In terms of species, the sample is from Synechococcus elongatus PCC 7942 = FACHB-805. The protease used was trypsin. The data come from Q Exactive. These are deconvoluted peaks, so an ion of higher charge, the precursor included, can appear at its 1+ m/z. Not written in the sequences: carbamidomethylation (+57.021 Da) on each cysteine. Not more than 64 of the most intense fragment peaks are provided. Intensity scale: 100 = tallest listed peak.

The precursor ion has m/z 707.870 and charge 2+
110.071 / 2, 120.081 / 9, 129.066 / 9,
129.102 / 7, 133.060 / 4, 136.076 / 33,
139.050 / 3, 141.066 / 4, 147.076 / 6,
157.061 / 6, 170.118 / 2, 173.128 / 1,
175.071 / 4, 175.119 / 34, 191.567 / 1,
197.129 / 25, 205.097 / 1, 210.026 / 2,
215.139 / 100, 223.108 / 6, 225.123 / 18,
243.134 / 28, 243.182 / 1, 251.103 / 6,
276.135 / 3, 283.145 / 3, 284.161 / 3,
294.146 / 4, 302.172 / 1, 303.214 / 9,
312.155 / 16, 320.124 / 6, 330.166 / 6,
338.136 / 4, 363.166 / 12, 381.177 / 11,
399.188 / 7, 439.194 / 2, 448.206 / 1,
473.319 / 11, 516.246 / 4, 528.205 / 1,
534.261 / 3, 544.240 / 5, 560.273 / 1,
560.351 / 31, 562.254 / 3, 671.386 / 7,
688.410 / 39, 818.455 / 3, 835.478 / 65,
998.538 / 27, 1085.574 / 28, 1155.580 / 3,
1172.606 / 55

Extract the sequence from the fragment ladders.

Charge 2+ and m/z 707.870 put the neutral mass of the precursor at 1413.725 Da.

We read the y series from the C-terminus, starting from water plus a proton (19.018):
y1 175.119: +156.101 = R
y2 303.214: +128.095 = K
y4 473.319: +170.105 = tentatively A + V, or G + L/I, order unknown
y5 560.351: +87.032 = S
y6 688.410: +128.059 = Q
y7 835.478: +147.068 = F
y8 998.538: +163.060 = Y
y9 1085.574: +87.036 = S
y10 1172.606: +87.032 = S
From the last y ion to the whole peptide (MH+): 242.13 = tentatively E + L/I, or K + N, order unknown

The b ladder begins at 1.007 (a proton) and is read from the N-terminus:
b2 243.134: +242.127 = tentatively E + L/I, or K + N, order unknown
b3 330.166: +87.032 = S

Combined: <gap 242.127>SSYFQS<gap 170.105>KR. These steps give only the mass of each gap.

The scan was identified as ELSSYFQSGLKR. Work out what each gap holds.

EL weighs 242.127, for the gap of 242.127.
GL weighs 170.106, for the gap of 170.105.
The whole peptide comes to 1413.725 Da, against 1413.725 measured.

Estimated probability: 99%
What each peak is: 175.119 -> y1 +R; 303.214 -> y2 +K; 473.319 -> y4 +GL; 560.351 -> y5 +S; 688.410 -> y6 +Q; 835.478 -> y7 +F; 998.538 -> y8 +Y; 1085.574 -> y9 +S; 1172.606 -> y10 +S; 243.134 -> b2 +EL; 330.166 -> b3 +S; 671.386 -> y6-NH3; 818.455 -> y7-NH3; 1155.580 -> y10-NH3; 225.123 -> b2-H2O; 312.155 -> b3-H2O; 399.188 -> b4-H2O; 562.254 -> b5-H2O; 215.139 -> a2; 302.172 -> a3; 147.076 -> SS-CO internal; 157.061 -> SS-H2O internal; 175.071 -> SS internal; 223.108 -> SY-CO internal; 251.103 -> SY internal; 276.135 -> FQ internal; 320.124 -> SSY-H2O internal; 338.136 -> SSY internal; 363.166 -> FQS internal; 439.194 -> YFQ internal; 120.081 -> F immonium; 136.076 -> Y immonium